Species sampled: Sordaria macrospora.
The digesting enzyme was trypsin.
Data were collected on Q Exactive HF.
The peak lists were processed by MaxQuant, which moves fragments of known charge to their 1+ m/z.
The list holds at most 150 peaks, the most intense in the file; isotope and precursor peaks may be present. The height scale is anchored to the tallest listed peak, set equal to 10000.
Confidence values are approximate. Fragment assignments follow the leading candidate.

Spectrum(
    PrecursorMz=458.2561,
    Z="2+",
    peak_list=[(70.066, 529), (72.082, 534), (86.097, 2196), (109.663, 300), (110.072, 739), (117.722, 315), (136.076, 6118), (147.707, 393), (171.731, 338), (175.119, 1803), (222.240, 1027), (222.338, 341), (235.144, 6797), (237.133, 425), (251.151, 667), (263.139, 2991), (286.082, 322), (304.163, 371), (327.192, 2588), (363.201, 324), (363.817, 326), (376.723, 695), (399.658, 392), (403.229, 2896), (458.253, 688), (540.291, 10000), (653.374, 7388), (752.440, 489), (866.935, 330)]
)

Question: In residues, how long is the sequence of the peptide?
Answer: A total of 7 residues.

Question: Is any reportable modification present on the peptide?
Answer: None to report.

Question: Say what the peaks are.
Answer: y1 = 175.119 | y2 = 304.163 | y3 = 403.229 | y4 = 540.291 | y5 = 653.374 | y5^2 = 327.192 | y6 = 752.440 | y6^2 = 376.723 | b2 = 263.139 | a2 = 235.144 | internal HV = 237.133 | internal IH = 251.151 | imm(V) = 72.082 | imm(L/I) = 86.097 | imm(H) = 110.072 | imm(Y) = 136.076

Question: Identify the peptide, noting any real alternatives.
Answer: YVIHVER (99%)

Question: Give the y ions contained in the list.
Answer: y1, y2, y3, y4, y5 and y6.